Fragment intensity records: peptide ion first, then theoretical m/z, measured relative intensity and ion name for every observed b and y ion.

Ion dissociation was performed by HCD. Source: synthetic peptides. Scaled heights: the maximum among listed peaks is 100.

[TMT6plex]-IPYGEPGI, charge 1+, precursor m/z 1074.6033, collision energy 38
189.123	7	y2
286.176	58	y3
343.254	100	b1
440.307	8	b2
603.370	8	b3
660.392	10	b4
732.356	5	y7
789.434	12	b5
886.487	2	b6

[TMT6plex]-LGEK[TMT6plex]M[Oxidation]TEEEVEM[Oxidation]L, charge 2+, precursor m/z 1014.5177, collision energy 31
132.102	2	y1
279.137	23	y2
343.254	17	b1
400.276	3	b2
408.180	9	y3
507.248	3	y4
529.318	11	b3
567.833	3	b6²⁺
632.355	13	b7²⁺
696.876	20	b8²⁺
761.397	72	b9²⁺
810.931	59	b10²⁺
875.453	100	b11²⁺
886.576	4	b4
948.970	27	b12²⁺
1033.612	2	b5
1263.702	2	b7
1392.745	2	b8
1521.787	5	b9
1620.855	3	b10

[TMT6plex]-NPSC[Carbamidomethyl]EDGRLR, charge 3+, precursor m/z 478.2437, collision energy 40
175.119	27	y1
251.166	100	y4²⁺
288.203	8	y2
308.680	18	y5²⁺
344.213	43	b1
373.201	2	y6²⁺
453.217	2	y7²⁺
496.733	2	y8²⁺
501.326	6	y4
528.298	13	b3
545.259	23	y9²⁺
573.264	5	b8²⁺
616.353	2	y5
629.806	3	b9²⁺
688.329	4	b4
817.371	2	b5
932.398	8	b6

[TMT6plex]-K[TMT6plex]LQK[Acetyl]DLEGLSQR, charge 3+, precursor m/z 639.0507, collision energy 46
175.119	52	y1
294.218	23	b1²⁺
303.178	8	y2
350.760	11	b2²⁺
390.210	10	y3
414.789	17	b3²⁺
499.842	8	b4²⁺
503.294	4	y4
557.355	100	b5²⁺
560.315	42	y5
587.428	14	b1
613.897	11	b6²⁺
678.419	11	b7²⁺
689.358	11	y6
700.512	4	b2
706.929	12	b8²⁺
802.442	32	y7
828.571	3	b3
917.469	7	y8
1087.574	5	y9
1113.703	3	b5
1215.633	2	y10
1328.717	4	y11

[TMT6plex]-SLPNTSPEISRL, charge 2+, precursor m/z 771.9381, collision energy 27
288.203	2	y2
317.202	31	b1
375.235	5	y3
430.286	100	b2
488.319	26	y4
557.299	2	y10²⁺
613.841	7	y11²⁺
706.391	36	b11²⁺
714.414	12	y6
742.430	11	b5
801.446	9	y7
829.462	25	b6
902.494	3	y8
1055.557	13	b8
1113.590	61	y10
1168.641	4	b9
1226.674	8	y11

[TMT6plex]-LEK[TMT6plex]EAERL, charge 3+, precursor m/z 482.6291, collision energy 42
132.102	13	y1
288.203	38	y2
343.254	28	b1
415.281	43	b3²⁺
417.246	4	y3
472.297	25	b2
479.802	100	b4²⁺
487.795	9	y6²⁺
488.283	34	y4
515.321	61	b5²⁺
552.317	36	y7²⁺
579.842	85	b6²⁺
617.325	10	y5

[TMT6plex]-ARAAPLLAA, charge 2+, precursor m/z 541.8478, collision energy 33
161.092	20	y2
274.176	3	y3
300.195	4	b4²⁺
348.721	5	b5²⁺
405.263	35	b6²⁺
457.308	2	b2
461.805	100	b7²⁺
484.313	3	y5
497.324	87	b8²⁺
599.383	4	b4
809.519	22	b6
922.604	15	b7

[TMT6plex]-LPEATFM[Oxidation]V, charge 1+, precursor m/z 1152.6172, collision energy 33
265.122	7	y2
343.254	100	b1
412.190	6	y3
440.307	5	b2
569.350	39	b3
584.275	2	y5
640.387	34	b4
741.434	37	b5
810.370	24	y7
888.503	31	b6
1035.538	7	b7

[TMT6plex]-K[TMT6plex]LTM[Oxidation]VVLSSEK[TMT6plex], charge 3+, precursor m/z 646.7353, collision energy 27
294.218	3	b1²⁺
350.760	5	b2²⁺
376.276	25	y1
396.737	2	y5²⁺
401.284	10	b3²⁺
474.801	19	b4²⁺
505.318	14	y2
524.335	48	b5²⁺
573.870	100	b6²⁺
592.350	30	y3
630.412	88	b7²⁺
673.928	30	b8²⁺
679.382	65	y4
717.444	6	b9²⁺
781.965	6	b10²⁺
792.466	42	y5
891.535	32	y6
990.603	3	y7